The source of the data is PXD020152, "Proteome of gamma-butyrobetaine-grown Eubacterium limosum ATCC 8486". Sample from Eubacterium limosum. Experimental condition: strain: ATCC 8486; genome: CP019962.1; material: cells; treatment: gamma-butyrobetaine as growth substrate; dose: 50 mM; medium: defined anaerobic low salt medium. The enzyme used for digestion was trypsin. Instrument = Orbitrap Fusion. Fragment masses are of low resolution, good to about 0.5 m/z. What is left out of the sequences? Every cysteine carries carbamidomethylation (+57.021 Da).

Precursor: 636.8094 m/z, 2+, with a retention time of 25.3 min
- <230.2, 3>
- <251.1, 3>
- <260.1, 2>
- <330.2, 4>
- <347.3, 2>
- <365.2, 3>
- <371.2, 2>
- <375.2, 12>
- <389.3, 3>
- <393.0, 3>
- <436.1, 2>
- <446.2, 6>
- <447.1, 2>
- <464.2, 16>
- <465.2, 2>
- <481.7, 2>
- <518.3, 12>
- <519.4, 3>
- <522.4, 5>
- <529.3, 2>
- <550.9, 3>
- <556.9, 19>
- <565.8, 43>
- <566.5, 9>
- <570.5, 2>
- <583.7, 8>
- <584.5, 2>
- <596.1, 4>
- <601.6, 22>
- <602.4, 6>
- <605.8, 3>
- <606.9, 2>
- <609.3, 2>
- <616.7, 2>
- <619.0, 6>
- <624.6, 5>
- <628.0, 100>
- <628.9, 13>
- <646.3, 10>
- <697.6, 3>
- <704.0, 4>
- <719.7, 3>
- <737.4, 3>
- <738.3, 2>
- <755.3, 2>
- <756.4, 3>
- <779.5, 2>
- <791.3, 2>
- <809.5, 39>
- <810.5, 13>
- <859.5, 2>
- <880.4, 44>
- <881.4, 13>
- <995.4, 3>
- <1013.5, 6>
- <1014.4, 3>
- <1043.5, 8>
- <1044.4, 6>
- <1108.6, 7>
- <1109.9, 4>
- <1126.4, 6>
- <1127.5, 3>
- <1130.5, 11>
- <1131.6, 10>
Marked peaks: 260.1 = y2 +LK, 389.3 = y3 +E, 518.3 = y4 +E, 646.3 = y5 +Q, 809.5 = y6 +Y, 880.4 = y7 +A, 1043.5 = y8 +Y, 1130.5 = y9 +S, 565.8 = y9^2, 601.6 = y10^2 +A, 230.2 = b3 +AAS, 393.0 = b4 +Y, 464.2 = b5 +A, 755.3 = b7 +YQ, 1013.5 = b9 +EE, 1126.4 = b10 +L, 371.2 = y3-18, 791.3 = y6-18, 556.9 = y9-18^2, 375.2 = b4-18, 446.2 = b5-18, 609.3 = b6-18, 737.4 = b7-18, 995.4 = b9-18, 1108.6 = b10-18, 365.2 = a4, 628.0 = precursor-18^2, 447.1 = b5-18 13C, 465.2 = b5 13C, 519.4 = y4 13C, 810.5 = y6 13C, 881.4 = y7 13C, 1014.4 = b9 13C, 1044.4 = y8 13C, 1127.5 = b10 13C
Peptide call: AASYAYQEELK
Estimated probability: 99%
Calculated mass: 1271.6034 Da
Share of listed intensity explained: 79%
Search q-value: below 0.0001
Observed mass: 1271.604 Da